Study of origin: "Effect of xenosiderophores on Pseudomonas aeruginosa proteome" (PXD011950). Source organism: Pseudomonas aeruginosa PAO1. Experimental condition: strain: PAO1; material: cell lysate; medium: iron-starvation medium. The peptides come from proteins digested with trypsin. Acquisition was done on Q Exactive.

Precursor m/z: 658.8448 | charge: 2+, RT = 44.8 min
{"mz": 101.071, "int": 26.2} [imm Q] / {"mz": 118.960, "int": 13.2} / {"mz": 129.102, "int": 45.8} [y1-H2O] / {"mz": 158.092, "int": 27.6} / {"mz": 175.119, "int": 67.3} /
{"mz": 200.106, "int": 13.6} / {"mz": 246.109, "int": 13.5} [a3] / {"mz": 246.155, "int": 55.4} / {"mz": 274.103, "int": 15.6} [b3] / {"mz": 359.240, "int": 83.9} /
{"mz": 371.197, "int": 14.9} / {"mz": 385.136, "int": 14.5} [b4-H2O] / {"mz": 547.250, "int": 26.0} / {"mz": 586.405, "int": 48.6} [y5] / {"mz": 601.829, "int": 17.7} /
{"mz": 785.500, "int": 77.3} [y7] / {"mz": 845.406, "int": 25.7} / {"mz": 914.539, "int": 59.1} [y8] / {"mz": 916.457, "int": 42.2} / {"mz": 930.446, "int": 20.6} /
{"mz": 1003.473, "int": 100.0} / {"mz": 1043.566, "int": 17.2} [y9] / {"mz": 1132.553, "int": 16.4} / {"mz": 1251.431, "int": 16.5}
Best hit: DGTEEQAALVRK
Match confidence: 0.90
Mods: none
Formula: C54H93N17O21
Matched intensity: 37%
Bonds covered: 4 of 11
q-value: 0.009
Protein: Octaprenyl diphosphate synthase (ispB, Q9HVL5)
Position in protein: 246-257
Protein's organism: Pseudomonas aeruginosa
Residues whose order the peaks leave open: D1-T3, Q6-A7, A8-K12